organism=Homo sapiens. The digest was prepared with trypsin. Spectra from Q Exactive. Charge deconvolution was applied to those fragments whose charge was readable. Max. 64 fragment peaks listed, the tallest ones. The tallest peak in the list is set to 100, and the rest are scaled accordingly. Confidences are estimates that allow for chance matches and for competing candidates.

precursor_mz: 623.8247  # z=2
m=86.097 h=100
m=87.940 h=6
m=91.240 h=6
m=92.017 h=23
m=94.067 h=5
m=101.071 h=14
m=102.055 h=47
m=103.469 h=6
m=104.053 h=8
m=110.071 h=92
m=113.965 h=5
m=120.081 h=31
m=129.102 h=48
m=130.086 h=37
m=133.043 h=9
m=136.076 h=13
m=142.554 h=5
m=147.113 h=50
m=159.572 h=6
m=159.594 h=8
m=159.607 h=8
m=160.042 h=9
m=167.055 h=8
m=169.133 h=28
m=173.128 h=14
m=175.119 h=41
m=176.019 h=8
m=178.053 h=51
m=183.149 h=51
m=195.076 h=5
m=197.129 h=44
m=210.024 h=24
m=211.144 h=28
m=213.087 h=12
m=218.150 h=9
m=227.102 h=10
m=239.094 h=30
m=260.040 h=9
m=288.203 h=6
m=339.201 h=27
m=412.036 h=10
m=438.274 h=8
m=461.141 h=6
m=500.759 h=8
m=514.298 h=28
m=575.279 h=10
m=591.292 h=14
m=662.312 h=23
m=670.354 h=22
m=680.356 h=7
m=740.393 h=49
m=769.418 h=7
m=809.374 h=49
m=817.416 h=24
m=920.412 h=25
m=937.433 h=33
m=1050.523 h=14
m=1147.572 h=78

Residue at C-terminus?
Residue: lysine (K).

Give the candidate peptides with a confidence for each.
1) VPLQFSGQNEK (0.99)

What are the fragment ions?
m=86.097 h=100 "L/I immonium"
m=87.940 h=6 "n/a"
m=91.240 h=6 "n/a"
m=92.017 h=23 "n/a"
m=94.067 h=5 "n/a"
m=101.071 h=14 "Q immonium"
m=102.055 h=47 "E immonium"
m=103.469 h=6 "n/a"
m=104.053 h=8 "n/a"
m=110.071 h=92 "n/a"
m=113.965 h=5 "n/a"
m=120.081 h=31 "F immonium"
m=129.102 h=48 "y1-H2O"
m=130.086 h=37 "y1-NH3"
m=133.043 h=9 "n/a"
m=136.076 h=13 "n/a"
m=142.554 h=5 "n/a"
m=147.113 h=50 "y1"
m=159.572 h=6 "n/a"
m=159.594 h=8 "n/a"
m=159.607 h=8 "n/a"
m=160.042 h=9 "n/a"
m=167.055 h=8 "n/a"
m=169.133 h=28 "a2"
m=173.128 h=14 "n/a"
m=175.119 h=41 "n/a"
m=176.019 h=8 "n/a"
m=178.053 h=51 "n/a"
m=183.149 h=51 "n/a"
m=195.076 h=5 "n/a"
m=197.129 h=44 "b2"
m=210.024 h=24 "n/a"
m=211.144 h=28 "n/a"
m=213.087 h=12 "n/a"
m=218.150 h=9 "n/a"
m=227.102 h=10 "n/a"
m=239.094 h=30 "n/a"
m=260.040 h=9 "n/a"
m=288.203 h=6 "n/a"
m=339.201 h=27 "internal PLQ"
m=412.036 h=10 "n/a"
m=438.274 h=8 "b4"
m=461.141 h=6 "n/a"
m=500.759 h=8 "n/a"
m=514.298 h=28 "n/a"
m=575.279 h=10 "y5"
m=591.292 h=14 "n/a"
m=662.312 h=23 "y6"
m=670.354 h=22 "n/a"
m=680.356 h=7 "n/a"
m=740.393 h=49 "n/a"
m=769.418 h=7 "n/a"
m=809.374 h=49 "y7"
m=817.416 h=24 "n/a"
m=920.412 h=25 "y8-NH3"
m=937.433 h=33 "y8"
m=1050.523 h=14 "y9"
m=1147.572 h=78 "y10"

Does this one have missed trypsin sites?
Missed sites: 0.

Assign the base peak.
The annotation at m/z 86.097 is L/I immonium, which stands for the immonium ion of leucine or isoleucine.

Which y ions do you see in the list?
y1, y5, y6, y7, y8, y9 and y10.

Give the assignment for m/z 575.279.
The peak at m/z 575.279 is y5: the last 5 residues (GQNEK), charge 1+.